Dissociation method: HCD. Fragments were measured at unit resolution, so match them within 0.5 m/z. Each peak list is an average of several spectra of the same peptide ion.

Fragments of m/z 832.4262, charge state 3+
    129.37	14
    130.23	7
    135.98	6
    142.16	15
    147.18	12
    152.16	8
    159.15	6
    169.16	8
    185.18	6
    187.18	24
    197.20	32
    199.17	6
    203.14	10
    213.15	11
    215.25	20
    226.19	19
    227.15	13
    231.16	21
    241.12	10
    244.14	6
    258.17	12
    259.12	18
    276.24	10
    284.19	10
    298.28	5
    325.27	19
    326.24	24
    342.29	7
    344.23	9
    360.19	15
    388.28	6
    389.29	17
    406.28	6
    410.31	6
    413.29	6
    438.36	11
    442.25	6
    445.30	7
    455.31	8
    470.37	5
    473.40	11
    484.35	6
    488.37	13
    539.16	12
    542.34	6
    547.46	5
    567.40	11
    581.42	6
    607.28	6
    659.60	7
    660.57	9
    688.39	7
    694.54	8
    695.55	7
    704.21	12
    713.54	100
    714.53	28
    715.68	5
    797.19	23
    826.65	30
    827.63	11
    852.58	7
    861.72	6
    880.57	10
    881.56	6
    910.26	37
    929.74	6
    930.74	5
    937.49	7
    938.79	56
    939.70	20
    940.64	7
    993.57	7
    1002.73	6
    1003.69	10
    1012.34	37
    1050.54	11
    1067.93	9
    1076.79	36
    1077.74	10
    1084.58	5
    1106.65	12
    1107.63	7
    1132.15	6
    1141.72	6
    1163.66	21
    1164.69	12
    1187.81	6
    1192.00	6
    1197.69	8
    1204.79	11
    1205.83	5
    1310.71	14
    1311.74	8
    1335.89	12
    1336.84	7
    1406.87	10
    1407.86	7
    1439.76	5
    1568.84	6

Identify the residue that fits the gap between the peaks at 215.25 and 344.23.
The residue matching the gap of 128.98 is glutamate (E), residue mass 129.04.

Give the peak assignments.
147.18: y1 +K
276.24: y2 +E
389.29: y3 +L
488.37: y4 +V
713.54: y6 +PQ
826.65: y7 +I
939.70: y8 +I
1076.79: y9 +H
539.16: y9(2+)
1204.79: y10 +Q
1335.89: y11 +M
1406.87: y12 +A
704.21: y12(2+)
797.19: y13(2+) +W
861.72: y14(2+) +E
910.26: y15(2+) +P
938.79: y16(2+) +G
1012.34: y17(2+) +F
215.25: b2 +LT
344.23: b3 +E
473.40: b4 +E
258.17: y2-H2O
1187.81: y10-NH3
852.58: y14-H2O(2+)
929.74: y16-H2O(2+)
1132.15: y19-H2O(2+)
197.20: b2-H2O
326.24: b3-H2O
455.31: b4-H2O
187.18: a2
445.30: a4
159.15: Imm-W
714.53: y6 13C
827.63: y7 13C
1077.74: y9 13C
1205.83: y10 13C
1336.84: y11 13C
1407.86: y12 13C

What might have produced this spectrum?
LTEEFGPEWAMQHIIPQVLEK (almost certain)

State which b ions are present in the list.
b2, b3 and b4.